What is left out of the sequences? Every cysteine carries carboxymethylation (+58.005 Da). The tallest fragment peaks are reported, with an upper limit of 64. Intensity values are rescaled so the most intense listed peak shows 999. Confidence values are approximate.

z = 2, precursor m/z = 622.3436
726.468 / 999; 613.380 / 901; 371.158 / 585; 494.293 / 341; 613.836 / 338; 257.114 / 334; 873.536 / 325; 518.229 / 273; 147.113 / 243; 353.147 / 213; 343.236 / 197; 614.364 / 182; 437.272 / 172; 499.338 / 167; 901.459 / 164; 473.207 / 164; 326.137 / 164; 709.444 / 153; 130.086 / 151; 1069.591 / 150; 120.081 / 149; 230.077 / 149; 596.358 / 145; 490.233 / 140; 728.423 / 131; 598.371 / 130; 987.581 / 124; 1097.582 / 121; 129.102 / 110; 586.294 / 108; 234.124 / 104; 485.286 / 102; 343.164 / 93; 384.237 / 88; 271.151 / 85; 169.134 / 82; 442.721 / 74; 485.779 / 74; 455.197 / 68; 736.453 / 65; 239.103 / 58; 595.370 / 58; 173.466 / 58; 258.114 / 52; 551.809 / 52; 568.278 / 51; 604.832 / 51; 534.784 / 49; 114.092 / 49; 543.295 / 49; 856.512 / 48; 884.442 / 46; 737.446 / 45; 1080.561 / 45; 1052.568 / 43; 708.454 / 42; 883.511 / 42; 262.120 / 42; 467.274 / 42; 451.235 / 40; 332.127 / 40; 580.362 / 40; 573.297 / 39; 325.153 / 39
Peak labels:
y1+: 147.11
y3+: 343.24
y4+: 499.34
y5+: 613.38
y6+: 726.47
y7+: 873.54
y7++: 437.27
y8+: 987.58
y8++: 494.29
y9++: 551.81
b2+: 257.11
b3+: 371.16
b4+: 518.23
b7+: 901.46
b7++: 451.24
b9+: 1097.58
y1-H2O+: 129.10
y1-NH3+: 130.09
y5-NH3+: 596.36
y6-NH3+: 709.44
y7-NH3+: 856.51
y8-NH3++: 485.78
y9-NH3++: 543.30
b2-H2O+: 239.10
b3-H2O+: 353.15
b7-NH3++: 442.72
b9-NH3+: 1080.56
a1+: 114.09
a3+: 343.16
a4+: 490.23
a9+: 1069.59
precursor-NH3++: 613.84
int(DN): 230.08
int(NF-CO): 234.12
int(NF): 262.12
int(NR): 271.15
int(INR): 384.24
int(NRPV): 467.27
Imm-F: 120.08
Sequences that fit:
- [Formyl]-LDNFINRPVK (fairly confident, 90%)
PTMs: formylation on the N-terminus
Calculated mass: 1242.6721 Da
Error: +0.5 ppm
Matched intensity: 80%
Bonds covered: 8 of 9
Protein match: Bifunctional ligase/repressor BirA (birA, P06709)
Observed mass: 1242.673 Da

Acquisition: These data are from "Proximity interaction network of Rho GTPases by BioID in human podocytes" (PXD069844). The analysed material came from Homo sapiens. Experimental condition: material: immortalized podocytes, streptavidin pulldown; treatment: BioID bait Rac1; genotype: wild type. Digestion enzyme: trypsin. Spectra from Orbitrap Fusion.